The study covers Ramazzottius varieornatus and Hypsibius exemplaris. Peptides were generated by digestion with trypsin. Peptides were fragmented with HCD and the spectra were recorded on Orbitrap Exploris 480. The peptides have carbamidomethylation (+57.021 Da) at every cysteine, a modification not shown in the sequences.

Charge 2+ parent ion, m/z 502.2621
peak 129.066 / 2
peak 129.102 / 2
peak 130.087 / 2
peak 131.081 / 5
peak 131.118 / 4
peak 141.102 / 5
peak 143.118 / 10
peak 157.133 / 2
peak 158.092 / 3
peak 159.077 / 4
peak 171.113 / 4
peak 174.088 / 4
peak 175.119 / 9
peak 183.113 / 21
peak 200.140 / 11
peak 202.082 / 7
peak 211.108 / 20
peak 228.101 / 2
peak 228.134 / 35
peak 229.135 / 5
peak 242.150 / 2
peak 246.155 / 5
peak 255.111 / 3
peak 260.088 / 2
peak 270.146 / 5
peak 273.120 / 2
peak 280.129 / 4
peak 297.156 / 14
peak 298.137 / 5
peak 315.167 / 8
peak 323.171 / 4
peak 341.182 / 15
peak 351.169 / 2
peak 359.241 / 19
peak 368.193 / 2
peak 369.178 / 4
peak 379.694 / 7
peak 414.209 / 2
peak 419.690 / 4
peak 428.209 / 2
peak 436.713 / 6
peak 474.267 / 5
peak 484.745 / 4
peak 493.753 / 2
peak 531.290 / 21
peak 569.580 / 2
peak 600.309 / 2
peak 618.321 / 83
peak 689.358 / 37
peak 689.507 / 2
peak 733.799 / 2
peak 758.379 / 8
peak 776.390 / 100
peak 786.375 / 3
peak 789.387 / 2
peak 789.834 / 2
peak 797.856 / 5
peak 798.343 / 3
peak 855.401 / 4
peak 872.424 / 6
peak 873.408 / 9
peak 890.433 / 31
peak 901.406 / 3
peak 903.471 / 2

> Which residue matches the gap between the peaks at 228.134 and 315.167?
Gap of 87.033 observed, consistent with residue mass 87.032 for serine (S).

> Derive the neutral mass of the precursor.
1002.510 Da, from (m/z − 1.00728) × 2.

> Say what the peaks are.
175.119  y1
246.155  y2
359.241  y3
474.267  y4
531.290  y5
618.321  y6
689.358  y7
776.390  y8
890.433  y9
228.134  b2
315.167  b3
158.092  y1-NH3
600.309  y6-H2O
379.694  y8-H2O++
872.424  y9-H2O
873.408  y9-NH3
436.713  y9-H2O++
211.108  b2-NH3
297.156  b3-H2O
298.137  b3-NH3
368.193  b4-H2O
369.178  b4-NH3
200.140  a2
493.753  prec-NH3++
131.081  int. SA-CO
159.077  int. SA
174.088  int. NS-CO
202.082  int. NS
255.111  int. NSA-H2O
260.088  int. SGD
273.120  int. NSA

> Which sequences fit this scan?
LNSASGDIAR (confidence 0.99)

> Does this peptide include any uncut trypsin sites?
Missed cleavages: none.

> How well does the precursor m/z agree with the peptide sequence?
The error is +0.2 ppm relative to the theoretical m/z of 502.2620.

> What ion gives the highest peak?
The peak at m/z 776.390 is y8: the last 8 residues (SASGDIAR), charge 1+.

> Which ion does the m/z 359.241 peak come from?
Ion y3 is the peak at m/z 359.241: the last 3 residues (IAR), charge 1+.